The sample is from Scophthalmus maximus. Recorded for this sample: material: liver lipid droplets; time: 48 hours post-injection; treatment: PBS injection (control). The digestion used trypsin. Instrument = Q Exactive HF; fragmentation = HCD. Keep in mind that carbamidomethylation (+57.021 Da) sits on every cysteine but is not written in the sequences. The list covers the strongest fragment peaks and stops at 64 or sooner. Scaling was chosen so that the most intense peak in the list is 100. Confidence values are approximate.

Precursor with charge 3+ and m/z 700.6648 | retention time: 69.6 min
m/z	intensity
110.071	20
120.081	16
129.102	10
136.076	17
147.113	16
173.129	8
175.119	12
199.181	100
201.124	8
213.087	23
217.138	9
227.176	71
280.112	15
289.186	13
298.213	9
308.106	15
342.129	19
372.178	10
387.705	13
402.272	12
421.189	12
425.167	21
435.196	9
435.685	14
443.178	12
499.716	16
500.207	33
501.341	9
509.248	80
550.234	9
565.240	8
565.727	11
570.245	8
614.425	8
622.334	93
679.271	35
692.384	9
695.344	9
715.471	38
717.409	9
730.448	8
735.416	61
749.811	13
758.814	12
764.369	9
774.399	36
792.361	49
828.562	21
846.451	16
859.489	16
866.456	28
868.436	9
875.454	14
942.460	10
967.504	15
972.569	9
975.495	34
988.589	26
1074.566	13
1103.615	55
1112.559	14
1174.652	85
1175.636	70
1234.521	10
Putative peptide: CFIEEIPDETMIIGNYR
Probability: 99%
Formula: C92H142N22O30S2
Theoretical neutral mass: 2098.9704 Da
Precursor mass error: +1.0 ppm
Matched intensity: 35%
Bond coverage: 11 of 16
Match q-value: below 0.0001
Protein: TMED9 HSGP25L2G (tmed9, A0A2U9C509)
Position in protein: 78-94
Order taken from the database: C1-F2, P7-E9, G14-Y16
Assignments: 120.081 = immonium F, 136.076 = immonium Y, 175.119 = y1, 280.112 = a2, 308.106 = b2, 342.129 = int PDE, 372.178 = int IEE, 421.189 = b3, 435.196 = y3-NH3, 443.178 = int PDET, 509.248 = y4, 550.234 = b4, 622.334 = y5, 679.271 = b5, 735.416 = y6, 764.369 = a6, 792.361 = b6, 866.456 = y7, 967.504 = y8, 1234.521 = b10
Probably mixed in: LLADCLTIVIAAK, charge 2, m/z 700.91; its peaks: 147.113 = y1, 227.176 = b2, 289.186 = y3, 298.213 = b3, 402.272 = y4, 501.341 = y5, 614.425 = y6, 715.471 = y7, 828.562 = y8, 988.589 = y9, 1103.615 = y10, 1174.652 = y11